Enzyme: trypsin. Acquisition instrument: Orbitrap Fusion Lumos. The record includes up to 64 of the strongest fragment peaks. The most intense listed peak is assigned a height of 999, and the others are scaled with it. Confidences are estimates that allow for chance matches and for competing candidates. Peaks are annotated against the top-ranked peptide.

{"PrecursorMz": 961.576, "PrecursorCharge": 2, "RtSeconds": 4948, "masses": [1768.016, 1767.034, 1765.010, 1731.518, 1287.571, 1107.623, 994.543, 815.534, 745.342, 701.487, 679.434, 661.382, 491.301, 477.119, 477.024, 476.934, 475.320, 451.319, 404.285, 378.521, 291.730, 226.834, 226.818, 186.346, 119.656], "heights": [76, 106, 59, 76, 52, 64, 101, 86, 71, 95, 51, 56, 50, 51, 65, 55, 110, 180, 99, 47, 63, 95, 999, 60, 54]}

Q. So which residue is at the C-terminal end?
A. K, lysine.

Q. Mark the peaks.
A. 451.319: y1, 475.320: b2, 994.543: y6, 404.285: b1, 701.487: b4, 815.534: b5, 1107.623: y7, 679.434: y3

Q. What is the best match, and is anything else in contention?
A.
1) (tmtpro)-VALLNIGEEEVK(tmtpro), confident, 99%

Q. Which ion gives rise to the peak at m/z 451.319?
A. m/z 451.319 corresponds to y1, i.e. the last residue (K), charge 1+.

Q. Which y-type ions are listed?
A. y1, y3, y6 and y7.

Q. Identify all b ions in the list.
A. b1, b2, b4 and b5.

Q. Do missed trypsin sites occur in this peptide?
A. Missed sites: 0.